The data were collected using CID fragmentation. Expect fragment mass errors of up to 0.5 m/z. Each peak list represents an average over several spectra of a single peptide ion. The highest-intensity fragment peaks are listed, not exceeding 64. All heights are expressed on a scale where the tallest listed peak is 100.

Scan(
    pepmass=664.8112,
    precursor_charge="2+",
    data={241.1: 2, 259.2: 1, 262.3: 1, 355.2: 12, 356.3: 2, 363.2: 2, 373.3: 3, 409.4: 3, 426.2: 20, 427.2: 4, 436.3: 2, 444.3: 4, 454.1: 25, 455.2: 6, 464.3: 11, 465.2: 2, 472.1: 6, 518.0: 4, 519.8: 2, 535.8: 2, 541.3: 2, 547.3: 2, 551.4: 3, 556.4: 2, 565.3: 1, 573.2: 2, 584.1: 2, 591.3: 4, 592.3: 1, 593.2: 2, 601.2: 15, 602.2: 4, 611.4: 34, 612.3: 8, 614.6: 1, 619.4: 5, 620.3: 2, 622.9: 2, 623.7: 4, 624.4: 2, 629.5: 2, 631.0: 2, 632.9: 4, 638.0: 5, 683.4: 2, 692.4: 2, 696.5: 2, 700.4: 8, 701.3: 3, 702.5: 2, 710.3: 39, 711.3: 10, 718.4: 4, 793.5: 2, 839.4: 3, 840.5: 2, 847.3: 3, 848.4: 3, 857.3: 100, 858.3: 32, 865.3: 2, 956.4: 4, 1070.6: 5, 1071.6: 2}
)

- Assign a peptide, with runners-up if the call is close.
  1. EENVFVM[Oxidation]TTSR, 99%

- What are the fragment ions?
  857.3 → y7
710.3 → y6
611.4 → y5
858.3 → y7 13C
454.1 → b4-H2O
601.2 → b5-H2O
355.2 → b3-H2O
464.3 → y4
711.3 → y6 13C
612.3 → y5 13C
700.4 → b6-H2O
619.4 → b5
1070.6 → y9
718.4 → b6
956.4 → y8
444.3 → a4
839.4 → y7-H2O
848.4 → b7-NH3
847.3 → b7-H2O
373.3 → b3
241.1 → b2-H2O
620.3 → b5 13C
363.2 → y3
465.2 → y4 13C
1071.6 → y9 13C
865.3 → b7

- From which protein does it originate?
  Homoserine O-succinyltransferase (metAS, P07623), residues 17 to 27.